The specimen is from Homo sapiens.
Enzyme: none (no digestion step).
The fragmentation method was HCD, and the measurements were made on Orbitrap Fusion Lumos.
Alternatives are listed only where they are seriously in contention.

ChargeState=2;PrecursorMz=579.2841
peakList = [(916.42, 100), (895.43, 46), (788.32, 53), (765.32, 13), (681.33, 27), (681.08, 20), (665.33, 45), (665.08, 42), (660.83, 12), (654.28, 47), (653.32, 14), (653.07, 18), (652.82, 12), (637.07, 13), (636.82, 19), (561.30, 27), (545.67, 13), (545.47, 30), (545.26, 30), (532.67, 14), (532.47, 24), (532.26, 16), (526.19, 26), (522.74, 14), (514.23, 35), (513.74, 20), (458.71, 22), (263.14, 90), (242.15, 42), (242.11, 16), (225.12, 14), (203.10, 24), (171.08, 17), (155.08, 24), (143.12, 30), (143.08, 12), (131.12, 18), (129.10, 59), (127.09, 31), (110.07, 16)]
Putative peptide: IQKSDEGHPF - fairly high, 90%
Modifications: none
Molecular formula: C51H76N14O17
Monoisotopic mass: 1156.5513 Da
Precursor mass error: +2.0 ppm
Matched intensity: 39%
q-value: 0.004
Protein's organism: Homo sapiens
Measured neutral mass: 1156.554 Da
Stretches of unproven order: S4-H8, P9-F10
Identified fragments:
* 110.07 = immonium H
* 225.12 = b2-17
* 242.15 = b2
* 263.14 = y2
* 458.71 = y8^2+
* 513.74 = y9-18^2+
* 514.23 = y9-17^2+
* 522.74 = y9^2+
* 788.32 = y7
* 895.43 = b8
* 916.42 = y8